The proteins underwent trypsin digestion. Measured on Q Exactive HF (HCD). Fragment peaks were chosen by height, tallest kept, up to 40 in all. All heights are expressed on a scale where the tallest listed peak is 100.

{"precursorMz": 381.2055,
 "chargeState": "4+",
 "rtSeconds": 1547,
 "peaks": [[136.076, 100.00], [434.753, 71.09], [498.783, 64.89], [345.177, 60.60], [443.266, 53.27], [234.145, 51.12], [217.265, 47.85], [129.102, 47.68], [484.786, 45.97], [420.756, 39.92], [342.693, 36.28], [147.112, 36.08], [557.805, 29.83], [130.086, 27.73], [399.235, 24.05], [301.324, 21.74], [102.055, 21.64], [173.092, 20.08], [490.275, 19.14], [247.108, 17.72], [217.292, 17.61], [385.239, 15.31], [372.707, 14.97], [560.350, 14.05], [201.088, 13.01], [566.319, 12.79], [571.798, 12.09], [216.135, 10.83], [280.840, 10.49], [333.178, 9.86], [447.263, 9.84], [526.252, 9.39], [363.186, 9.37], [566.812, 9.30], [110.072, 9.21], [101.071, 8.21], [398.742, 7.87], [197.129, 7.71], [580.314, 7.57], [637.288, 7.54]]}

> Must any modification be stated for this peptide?
Modifications to report: none.

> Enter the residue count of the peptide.
It contains 12 residues.

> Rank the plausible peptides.
LREERLAQYESK, probability 99%

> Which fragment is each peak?
Q immonium 101.07 | E immonium 102.06 | y1-H2O 129.10 | y1-NH3 130.09 | Y immonium 136.08 | y1 147.11 | y3-H2O^2+ 173.09 | y2-H2O 216.14 | y2 234.15 | b5^2+ 342.69 | y3-H2O 345.18 | y3 363.19 | b3 399.24 | b7^2+ 434.75 | b8-NH3^2+ 490.28 | b8^2+ 498.78 | y4 526.25 | b9-NH3^2+ 571.80 | b9^2+ 580.31 | y5-NH3 637.29

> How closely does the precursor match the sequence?
The theoretical m/z is 381.2060, which gives an error of -1.2 ppm.

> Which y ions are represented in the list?
y1, y2, y3 and y4.

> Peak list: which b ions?
b3, b5, b7, b8 and b9.

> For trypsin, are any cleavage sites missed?
2 missed, following R2 and R5.